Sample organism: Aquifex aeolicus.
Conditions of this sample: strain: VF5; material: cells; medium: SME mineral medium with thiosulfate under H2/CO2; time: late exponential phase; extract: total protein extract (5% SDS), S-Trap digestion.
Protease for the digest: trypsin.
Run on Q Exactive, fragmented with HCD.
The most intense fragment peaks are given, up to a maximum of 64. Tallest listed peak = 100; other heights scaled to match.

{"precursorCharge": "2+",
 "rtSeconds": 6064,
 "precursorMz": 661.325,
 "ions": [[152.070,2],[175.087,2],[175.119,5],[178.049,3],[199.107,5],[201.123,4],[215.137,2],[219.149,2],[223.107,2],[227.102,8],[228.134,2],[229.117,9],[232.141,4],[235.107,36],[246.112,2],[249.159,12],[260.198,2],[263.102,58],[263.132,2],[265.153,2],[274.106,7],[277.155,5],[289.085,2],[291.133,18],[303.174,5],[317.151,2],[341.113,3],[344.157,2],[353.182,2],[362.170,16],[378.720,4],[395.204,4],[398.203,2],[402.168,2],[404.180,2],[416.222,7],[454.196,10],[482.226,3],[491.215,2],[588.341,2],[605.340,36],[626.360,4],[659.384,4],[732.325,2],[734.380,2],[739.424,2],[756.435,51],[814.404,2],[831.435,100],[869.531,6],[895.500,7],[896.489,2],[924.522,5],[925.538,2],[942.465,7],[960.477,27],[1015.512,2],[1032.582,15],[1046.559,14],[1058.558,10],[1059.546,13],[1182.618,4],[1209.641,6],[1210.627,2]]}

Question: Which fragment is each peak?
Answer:
175.12	y1
232.14	y2
395.20	y3
605.34	y5
303.17	y5++
734.38	y6
831.44	y7
416.22	y7++
960.48	y8
1059.55	y9
263.10	b2
362.17	b3
491.22	b4
814.40	y7-NH3
942.47	y8-H2O
344.16	b3-H2O
235.11	a2
199.11	internal EP-CO
201.12	internal VE-CO
227.10	internal EP
229.12	internal VE
249.16	internal IY-CO
277.16	internal IY

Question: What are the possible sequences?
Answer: DFVEPEPIYGR - 0.99